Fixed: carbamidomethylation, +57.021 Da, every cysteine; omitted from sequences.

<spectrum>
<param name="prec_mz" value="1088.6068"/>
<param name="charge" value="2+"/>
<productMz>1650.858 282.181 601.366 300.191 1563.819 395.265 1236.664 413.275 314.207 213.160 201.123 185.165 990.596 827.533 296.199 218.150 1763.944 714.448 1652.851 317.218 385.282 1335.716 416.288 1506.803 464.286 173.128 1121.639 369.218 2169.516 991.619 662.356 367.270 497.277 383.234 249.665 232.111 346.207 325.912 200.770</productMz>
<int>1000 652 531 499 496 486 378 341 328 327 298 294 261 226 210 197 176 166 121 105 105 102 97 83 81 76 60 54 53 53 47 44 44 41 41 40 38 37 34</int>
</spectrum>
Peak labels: 218.15 [y2]; 317.22 [y3]; 416.29 [y4]; 601.37 [y6]; 714.45 [y7]; 827.53 [y8]; 990.60 [y9]; 1121.64 [y10]; 1236.66 [y11]; 1506.80 [y14]; 1563.82 [y15]; 1650.86 [y16]; 1763.94 [y17]; 213.16 [b2]; 300.19 [b3]; 413.28 [b4]; 201.12 [y2-NH3]; 282.18 [b3-H2O]; 395.27 [b4-H2O]; 185.17 [a2]; 385.28 [a4]; 296.20 [int. ISL-H2O]; 314.21 [int. ISL]
Top candidate: VISLLSGGNVDMYLLGQVVAK - 0.99
Modifications: none; Elemental formula: C98H166N24O29S; Precursor error: +0.8 ppm; Explained intensity: 89%; Backbone bonds with an ion: 15 of 20; Precursor neutral mass: 2175.199 Da

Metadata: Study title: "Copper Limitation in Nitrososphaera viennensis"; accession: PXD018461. Taxonomy: Nitrososphaera viennensis EN76. The sample: strain: EN76; material: cells; treatment: copper limitation (TETA chelator); time: 13 days; extract: TRIzol protein extract. The protease here was trypsin. These spectra were measured on Q Exactive Plus. Peaks come from MaxQuant's processed lists, in which most multiply charged fragments are given as 1+.